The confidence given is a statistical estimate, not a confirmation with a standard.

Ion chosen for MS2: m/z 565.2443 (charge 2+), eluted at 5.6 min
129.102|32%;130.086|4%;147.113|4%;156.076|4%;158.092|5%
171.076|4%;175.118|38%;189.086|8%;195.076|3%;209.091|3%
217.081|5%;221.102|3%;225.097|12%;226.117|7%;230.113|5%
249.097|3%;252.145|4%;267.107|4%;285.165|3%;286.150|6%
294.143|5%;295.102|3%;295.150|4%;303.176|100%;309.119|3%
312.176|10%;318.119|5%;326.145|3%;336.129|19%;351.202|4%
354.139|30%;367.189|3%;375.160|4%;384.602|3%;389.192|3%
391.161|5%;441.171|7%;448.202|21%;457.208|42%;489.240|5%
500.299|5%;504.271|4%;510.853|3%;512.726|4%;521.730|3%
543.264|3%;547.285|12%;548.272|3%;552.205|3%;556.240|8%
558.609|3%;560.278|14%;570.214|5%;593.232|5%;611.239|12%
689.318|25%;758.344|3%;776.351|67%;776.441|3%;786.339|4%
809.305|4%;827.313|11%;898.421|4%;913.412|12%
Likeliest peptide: SEHSEAADQR
Est. probability: 99%
Lower-ranked matches: none
Mods: none
Calculated monoisotopic mass: 1128.4796 Da
Error: -4.9 ppm
Neutral mass: 1128.474 Da
Peak labels:
y1 +R	175.118
y2 +Q	303.176
y4 +AD	489.240
y5 +A	560.278
y6 +E	689.318
y7 +S	776.351
y8 +H	913.412
y8^2+	457.208
y9^2+ +E	521.730
b2 +SE	217.081
b3 +H	354.139
b4 +S	441.171
b5 +E	570.214
b8 +AAD	827.313
y1-NH3	158.092
y2-H2O	285.165
y2-NH3	286.150
y7-H2O	758.344
y8-H2O^2+	448.202
y9-H2O^2+	512.726
b3-H2O	336.129
b5-H2O	552.205
b8-H2O	809.305
a2	189.086
a3	326.145
precursor-H2O^2+	556.240
int HS	225.097
int EH-H2O	249.097
int EH	267.107

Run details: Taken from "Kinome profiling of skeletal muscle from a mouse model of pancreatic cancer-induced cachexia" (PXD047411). The material is from Mus musculus. Recorded for this sample: strain: C57BL/6J; material: quadriceps muscle; extract: multiplexed kinase inhibitor bead enrichment. enzyme=trypsin. Instrument and fragmentation method: Q Exactive HF, HCD.